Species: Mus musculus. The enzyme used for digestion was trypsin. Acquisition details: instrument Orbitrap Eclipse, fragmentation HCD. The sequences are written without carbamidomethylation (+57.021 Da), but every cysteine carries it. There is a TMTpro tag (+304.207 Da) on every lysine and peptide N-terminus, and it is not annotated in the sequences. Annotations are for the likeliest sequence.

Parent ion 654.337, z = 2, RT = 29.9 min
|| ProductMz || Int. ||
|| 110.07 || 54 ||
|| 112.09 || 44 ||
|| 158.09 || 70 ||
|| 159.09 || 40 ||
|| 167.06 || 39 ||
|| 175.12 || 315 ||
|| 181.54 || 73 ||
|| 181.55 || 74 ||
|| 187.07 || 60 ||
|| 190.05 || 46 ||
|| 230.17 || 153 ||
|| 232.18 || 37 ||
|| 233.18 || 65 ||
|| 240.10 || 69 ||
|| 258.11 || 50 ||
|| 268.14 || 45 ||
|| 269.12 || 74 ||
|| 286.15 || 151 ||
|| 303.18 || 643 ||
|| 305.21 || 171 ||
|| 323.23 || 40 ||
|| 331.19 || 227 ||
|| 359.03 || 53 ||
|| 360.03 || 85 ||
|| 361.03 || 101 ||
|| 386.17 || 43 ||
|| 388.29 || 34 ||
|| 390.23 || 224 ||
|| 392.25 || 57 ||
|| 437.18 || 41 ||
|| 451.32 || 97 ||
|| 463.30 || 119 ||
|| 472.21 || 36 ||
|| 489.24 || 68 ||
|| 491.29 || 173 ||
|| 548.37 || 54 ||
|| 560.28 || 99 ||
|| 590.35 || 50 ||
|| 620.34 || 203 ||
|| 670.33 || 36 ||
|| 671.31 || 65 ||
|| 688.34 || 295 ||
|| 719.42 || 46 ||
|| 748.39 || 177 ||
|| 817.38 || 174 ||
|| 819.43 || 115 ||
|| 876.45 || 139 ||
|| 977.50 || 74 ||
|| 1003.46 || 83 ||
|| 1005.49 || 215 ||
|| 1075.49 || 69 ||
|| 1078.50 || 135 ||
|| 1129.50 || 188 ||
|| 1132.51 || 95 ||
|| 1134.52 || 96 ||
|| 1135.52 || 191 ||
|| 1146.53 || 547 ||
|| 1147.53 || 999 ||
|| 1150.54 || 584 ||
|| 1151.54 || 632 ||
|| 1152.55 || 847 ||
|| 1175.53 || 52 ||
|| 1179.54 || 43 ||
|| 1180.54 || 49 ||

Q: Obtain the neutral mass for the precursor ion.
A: 1306.659 Da = 2 × (m/z − 1.00728).

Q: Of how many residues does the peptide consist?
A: Residue count: 8.

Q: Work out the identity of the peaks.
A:
- 175.12: y1 +R
- 303.18: y2 +Q
- 489.24: y4 +GE
- 560.28: y5 +A
- 688.34: y6 +Q
- 817.38: y7 +E
- 491.29: b1 +W
- 620.34: b2 +E
- 748.39: b3 +Q
- 819.43: b4 +A
- 876.45: b5 +G
- 1005.49: b6 +E
- 158.09: y1-NH3
- 286.15: y2-NH3
- 472.21: y4-NH3
- 670.33: y6-H2O
- 671.31: y6-NH3
- 463.30: a1
- 977.50: a6
- 240.10: int AGE-H2O
- 258.11: int AGE
- 386.17: int EQAG
- 112.09: Imm-R-NH3
- 159.09: Imm-W
- 305.21: intact tag

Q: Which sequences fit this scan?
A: {"WEQAGEQR": "very high, 99%"}

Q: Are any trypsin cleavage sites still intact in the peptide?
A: No.

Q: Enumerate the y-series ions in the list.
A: y1, y2, y4, y5, y6 and y7.

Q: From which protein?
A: Nestin (Nes, Q6P5H2), residues 1568 to 1575.